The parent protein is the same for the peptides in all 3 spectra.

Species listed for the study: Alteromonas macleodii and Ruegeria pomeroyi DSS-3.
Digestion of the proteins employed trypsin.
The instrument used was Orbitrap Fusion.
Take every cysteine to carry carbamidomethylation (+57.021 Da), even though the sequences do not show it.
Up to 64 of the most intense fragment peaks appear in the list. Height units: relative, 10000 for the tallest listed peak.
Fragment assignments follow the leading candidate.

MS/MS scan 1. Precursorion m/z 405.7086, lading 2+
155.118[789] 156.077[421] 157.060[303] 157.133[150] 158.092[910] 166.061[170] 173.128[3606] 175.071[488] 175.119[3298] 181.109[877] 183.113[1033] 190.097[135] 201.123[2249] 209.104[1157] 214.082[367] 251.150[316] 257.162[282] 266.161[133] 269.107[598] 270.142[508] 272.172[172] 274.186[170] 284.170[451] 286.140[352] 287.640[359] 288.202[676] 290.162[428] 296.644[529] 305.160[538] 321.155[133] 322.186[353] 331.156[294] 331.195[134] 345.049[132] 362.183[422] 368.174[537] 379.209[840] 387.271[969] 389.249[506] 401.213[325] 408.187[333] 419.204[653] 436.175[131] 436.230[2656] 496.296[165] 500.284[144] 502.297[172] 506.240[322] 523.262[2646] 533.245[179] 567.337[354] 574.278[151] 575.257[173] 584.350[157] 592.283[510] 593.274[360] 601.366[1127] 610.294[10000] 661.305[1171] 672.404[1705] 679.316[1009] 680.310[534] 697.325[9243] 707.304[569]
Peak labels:
m/z 175.119: y1
m/z 322.186: y2
m/z 379.209: y3
m/z 436.230: y4
m/z 523.262: y5
m/z 610.294: y6
m/z 697.325: y7
m/z 201.123: b2
m/z 158.092: y1-NH3
m/z 305.160: y2-NH3
m/z 362.183: y3-NH3
m/z 419.204: y4-NH3
m/z 506.240: y5-NH3
m/z 592.283: y6-H2O
m/z 296.644: y6-H2O^2+
m/z 679.316: y7-H2O
m/z 183.113: b2-H2O
m/z 270.142: b3-H2O
m/z 173.128: a2
m/z 157.060: SS-H2O internal
m/z 175.071: SS internal
Peptide call: LSSSGGFR
P(correct): 99%
Other contenders: none in contention
Apparently also in the isolation window: HAVDLVR, 2+, precursor 405.23. Ions: b2 209.104, y2 274.186, y3 387.271, y4 502.297, y5 601.366, y6 672.404

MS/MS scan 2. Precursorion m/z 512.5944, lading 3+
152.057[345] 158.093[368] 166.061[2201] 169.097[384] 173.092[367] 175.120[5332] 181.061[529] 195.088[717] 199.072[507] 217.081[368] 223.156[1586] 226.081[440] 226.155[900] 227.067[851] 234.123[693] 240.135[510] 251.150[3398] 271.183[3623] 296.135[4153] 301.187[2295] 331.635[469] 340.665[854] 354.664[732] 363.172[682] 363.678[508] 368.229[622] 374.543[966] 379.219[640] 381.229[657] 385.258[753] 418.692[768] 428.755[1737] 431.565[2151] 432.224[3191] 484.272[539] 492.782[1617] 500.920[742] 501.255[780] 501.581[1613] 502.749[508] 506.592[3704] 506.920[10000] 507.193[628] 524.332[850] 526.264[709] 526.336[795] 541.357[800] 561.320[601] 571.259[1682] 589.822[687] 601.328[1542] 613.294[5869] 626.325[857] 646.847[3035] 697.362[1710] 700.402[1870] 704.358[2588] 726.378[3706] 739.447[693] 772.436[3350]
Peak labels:
m/z 175.120: y1
m/z 541.357: y4
m/z 271.183: y4^2+
m/z 379.219: y6^2+
m/z 428.755: y7^2+
m/z 492.782: y8^2+
m/z 561.320: y9^2+
m/z 589.822: y10^2+
m/z 646.847: y12^2+
m/z 431.565: y12^3+
m/z 704.358: y13^2+
m/z 158.093: y1-NH3
m/z 524.332: y4-NH3
m/z 484.272: y8-NH3^2+
m/z 226.081: b2-H2O
m/z 227.067: b2-NH3
m/z 331.635: b7-H2O^2+
m/z 506.592: parent-H2O^3+
m/z 506.920: parent-NH3^3+
Peptide call: QDGGGHQVSEPLRR
P(correct): 99%
Other contenders: none in contention

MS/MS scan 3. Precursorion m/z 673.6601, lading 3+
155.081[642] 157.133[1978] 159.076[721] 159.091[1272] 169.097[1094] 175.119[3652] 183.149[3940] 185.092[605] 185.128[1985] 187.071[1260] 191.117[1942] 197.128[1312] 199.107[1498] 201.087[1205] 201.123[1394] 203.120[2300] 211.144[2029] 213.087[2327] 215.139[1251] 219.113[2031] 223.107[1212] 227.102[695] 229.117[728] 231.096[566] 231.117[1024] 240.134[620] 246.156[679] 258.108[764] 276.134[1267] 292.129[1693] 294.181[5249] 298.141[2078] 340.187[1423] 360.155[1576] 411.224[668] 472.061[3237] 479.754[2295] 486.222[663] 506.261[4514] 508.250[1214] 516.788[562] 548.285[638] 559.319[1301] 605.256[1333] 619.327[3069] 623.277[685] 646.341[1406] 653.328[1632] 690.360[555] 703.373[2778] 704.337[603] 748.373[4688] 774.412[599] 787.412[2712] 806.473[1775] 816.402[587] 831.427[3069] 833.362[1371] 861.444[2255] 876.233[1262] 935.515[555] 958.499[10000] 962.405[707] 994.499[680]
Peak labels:
m/z 175.119: y1
m/z 548.285: y4
m/z 619.327: y5
m/z 748.373: y6
m/z 861.444: y7
m/z 958.499: y8
m/z 479.754: y8^2+
m/z 219.113: b2
m/z 605.256: b6
m/z 704.337: b7
m/z 833.362: b8
m/z 962.405: b9
m/z 191.117: a2
m/z 258.108: EAG internal
m/z 340.187: PLE internal
m/z 411.224: PLEA internal
Peptide call: FAEAGEVEEVPLEAMIER
P(correct): 99%
Other contenders: none in contention
Apparently also in the isolation window: SGFAFDALMSYGAGSGNVAAK, 3+, precursor 674.32. Ions: b3 292.129, y6 559.319, y8 703.373, y9 774.412, y10 831.427, y11 994.499

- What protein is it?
  DNA topoisomerase 4 subunit A (parC, Q5LVH5, Ruegeria pomeroyi).

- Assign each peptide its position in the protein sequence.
  QDGGGHQVSEPLRR (12-25), LSSSGGFR (67-74), FAEAGEVEEVPLEAMIER (522-539).

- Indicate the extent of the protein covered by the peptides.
  5% coverage, from 40 of 782 residues.